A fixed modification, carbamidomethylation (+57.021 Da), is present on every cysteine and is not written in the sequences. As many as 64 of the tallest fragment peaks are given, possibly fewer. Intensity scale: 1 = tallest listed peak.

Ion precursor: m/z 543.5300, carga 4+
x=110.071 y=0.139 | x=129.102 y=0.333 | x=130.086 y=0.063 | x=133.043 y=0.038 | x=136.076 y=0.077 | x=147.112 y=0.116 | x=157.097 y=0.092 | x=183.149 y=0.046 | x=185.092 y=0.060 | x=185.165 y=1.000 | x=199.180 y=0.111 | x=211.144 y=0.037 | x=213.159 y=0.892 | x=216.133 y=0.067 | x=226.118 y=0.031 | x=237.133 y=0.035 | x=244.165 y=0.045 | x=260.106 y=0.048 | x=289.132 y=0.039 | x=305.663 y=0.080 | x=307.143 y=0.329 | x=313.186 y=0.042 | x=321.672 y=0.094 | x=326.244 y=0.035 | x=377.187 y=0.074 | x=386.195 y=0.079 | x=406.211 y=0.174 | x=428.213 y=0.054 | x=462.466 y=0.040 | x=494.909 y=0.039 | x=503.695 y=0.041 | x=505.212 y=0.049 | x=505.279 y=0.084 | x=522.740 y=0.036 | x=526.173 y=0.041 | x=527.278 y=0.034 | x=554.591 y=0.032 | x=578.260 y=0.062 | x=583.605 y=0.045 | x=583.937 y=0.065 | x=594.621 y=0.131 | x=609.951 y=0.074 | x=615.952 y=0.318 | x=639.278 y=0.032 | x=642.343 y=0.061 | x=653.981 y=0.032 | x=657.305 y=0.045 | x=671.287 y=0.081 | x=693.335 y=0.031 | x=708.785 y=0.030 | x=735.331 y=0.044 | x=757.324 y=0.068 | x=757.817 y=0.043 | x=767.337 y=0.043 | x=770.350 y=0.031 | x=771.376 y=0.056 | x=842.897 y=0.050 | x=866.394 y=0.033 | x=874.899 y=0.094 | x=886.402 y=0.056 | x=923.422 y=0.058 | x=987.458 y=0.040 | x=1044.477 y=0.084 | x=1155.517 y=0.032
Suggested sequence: VLLPSKDVM(ox)QGTDEHVVCK [fairly high]
PTMs: oxidation on M9; Precursor mass error: +6.7 ppm; Cleavages seen: 14 of 18; From protein: Immunoglobulin heavy constant mu (IGHM, P01871); Position in protein: 71-89; Species: Homo sapiens; Order not shown by the fragments: V1-L2, D7-Q10
Fragment matches:
y1 +K	147.11
y2 +C	307.14
y3 +V	406.21
y4 +V	505.28
y5 +H	642.34
y5(2+)	321.67
y6 +E	771.38
y6(2+)	386.20
y7 +D	886.40
y8 +T	987.46
y9 +G	1044.48
y9(2+)	522.74
y13(2+)	767.34
y14(3+) +K	554.59
y15(2+) +S	874.90
y15(3+)	583.61
y16(2+) +P	923.42
y16(3+)	615.95
b2 +VL	213.16
b3 +L	326.24
y1-18	129.10
y1-17	130.09
y2-18	289.13
y6-18(2+)	377.19
y10-17	1155.52
y10-17(2+)	578.26
y15-64(2+)	842.90
y15-17(2+)	866.39
a2	185.17
PS-28 internal	157.10
LP-28 internal	183.15
PS internal	185.09
LP internal	211.14
SK internal	216.13
HV internal	237.13
VC internal	260.11
PSK internal	313.19
PSKD internal	428.21
PSKDV internal	527.28
immonium H	110.07
immonium C(cam)	133.04
y15(3+) M+1	583.94

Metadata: Derived from Homo sapiens. Sample conditions: material: urine; clinical group: healthy; extract: protein fraction (ultrafiltration retentate, digested); fraction: fraction 6; method: LC-MS/MS, Q Exactive. Fragmentation mode: HCD.